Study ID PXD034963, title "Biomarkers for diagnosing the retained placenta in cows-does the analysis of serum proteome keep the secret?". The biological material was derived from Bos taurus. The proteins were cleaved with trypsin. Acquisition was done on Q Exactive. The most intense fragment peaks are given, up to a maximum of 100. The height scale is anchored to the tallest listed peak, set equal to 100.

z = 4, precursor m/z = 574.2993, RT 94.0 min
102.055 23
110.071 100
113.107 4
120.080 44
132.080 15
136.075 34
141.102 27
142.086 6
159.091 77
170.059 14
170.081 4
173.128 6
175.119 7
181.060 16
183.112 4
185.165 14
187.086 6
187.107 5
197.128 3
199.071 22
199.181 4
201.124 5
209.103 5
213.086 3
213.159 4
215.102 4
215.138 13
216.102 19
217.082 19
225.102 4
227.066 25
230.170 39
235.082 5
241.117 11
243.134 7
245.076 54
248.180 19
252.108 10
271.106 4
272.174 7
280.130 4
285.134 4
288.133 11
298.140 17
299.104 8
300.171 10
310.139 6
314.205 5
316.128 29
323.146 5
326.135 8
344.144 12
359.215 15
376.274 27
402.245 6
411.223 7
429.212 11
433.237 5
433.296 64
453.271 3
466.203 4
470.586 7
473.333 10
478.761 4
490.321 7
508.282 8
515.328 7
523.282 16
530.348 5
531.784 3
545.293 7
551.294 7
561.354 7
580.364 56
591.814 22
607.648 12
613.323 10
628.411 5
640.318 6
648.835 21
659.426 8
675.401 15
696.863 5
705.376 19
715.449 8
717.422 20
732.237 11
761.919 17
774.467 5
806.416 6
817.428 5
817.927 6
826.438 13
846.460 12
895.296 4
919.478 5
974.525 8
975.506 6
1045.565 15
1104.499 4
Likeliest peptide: EDVIWELLNHAQEHFGK[TMT6plex]
Confidence in the match: very high
Chemical formula: C102[13C]4H157N26[15N]O30
Monoisotopic mass: 2293.1694 Da
Precursor error: -0.6 ppm
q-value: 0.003
From protein: Serotransferrin (TF, Q29443)
Position in protein: 283-299
Species: Bos taurus
Measured neutral mass: 2293.168 Da
Residues the ladder does not order: E1-D2
Interpreted peaks:
* 102.055 = a1
* 110.071 = Imm-H
* 120.080 = Imm-F
* 159.091 = Imm-W
* 185.165 = int(VI-CO)
* 187.107 = int(DV-CO)
* 209.103 = int(HA)
* 213.159 = int(VI)
* 215.102 = int(DV)
* 215.138 = int(EL-CO)
* 217.082 = a2
* 227.066 = b2-H2O
* 230.170 = tag ion
* 243.134 = int(EL)
* 245.076 = b2
* 252.108 = int(NH)
* 272.174 = int(IW-CO)
* 285.134 = int(HF)
* 288.133 = int(WE-CO)
* 300.171 = int(IW)
* 316.128 = int(WE)
* 323.146 = int(NHA)
* 326.135 = b3-H2O
* 344.144 = b3
* 359.215 = y4 2+
* 376.274 = y1
* 429.212 = int(IWE)
* 433.296 = y2
* 466.203 = int(HAQE)
* 470.586 = y10 3+
* 478.761 = y6-H2O 2+
* 508.282 = y11 3+
* 523.282 = y7 2+
* 551.294 = y12 3+
* 580.364 = y3
* 591.814 = y8 2+
* 613.323 = y13 3+
* 648.835 = y9 2+
* 696.863 = y10-NH3 2+
* 705.376 = y10 2+
* 717.422 = y4
* 761.919 = y11 2+
* 817.428 = y12-H2O 2+
* 817.927 = y12-NH3 2+
* 826.438 = y12 2+
* 846.460 = y5
* 919.478 = y13 2+
* 974.525 = y6
* 1045.565 = y7